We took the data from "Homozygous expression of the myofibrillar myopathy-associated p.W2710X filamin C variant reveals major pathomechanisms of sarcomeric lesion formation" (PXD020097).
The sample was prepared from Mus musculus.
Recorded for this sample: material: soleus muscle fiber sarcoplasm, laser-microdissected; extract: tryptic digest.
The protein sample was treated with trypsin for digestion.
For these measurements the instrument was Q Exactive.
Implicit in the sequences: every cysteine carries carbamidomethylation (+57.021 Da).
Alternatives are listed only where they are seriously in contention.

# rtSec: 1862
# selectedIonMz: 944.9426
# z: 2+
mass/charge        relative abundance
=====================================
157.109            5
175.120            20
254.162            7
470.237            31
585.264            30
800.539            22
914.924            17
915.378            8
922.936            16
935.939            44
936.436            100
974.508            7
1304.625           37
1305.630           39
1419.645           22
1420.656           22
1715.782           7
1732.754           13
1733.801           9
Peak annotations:
  157.109 y1-H2O+
  175.120 y1+
  254.162 b2+
  470.237 b4+
  585.264 b5+
  915.378 b9+
  935.939 precursor-H2O++
  936.436 precursor-NH3++
  974.508 y8+
  1304.625 y12+
  1305.630 y12+ 13C
  1419.645 y13+
  1420.656 y13+ 13C
Putative IDs:
#1 RPTDDGGSEITGYHVER [0.90]
PTMs: none | Formula: C78H121N25O30 | Calculated mass: 1887.8711 Da | Error: -0.2 ppm | Intensity explained: 82% | Precursor neutral mass: 1887.871 Da | Order not shown by the fragments: R1-P2, T3-D4, G6-E9, I10-E16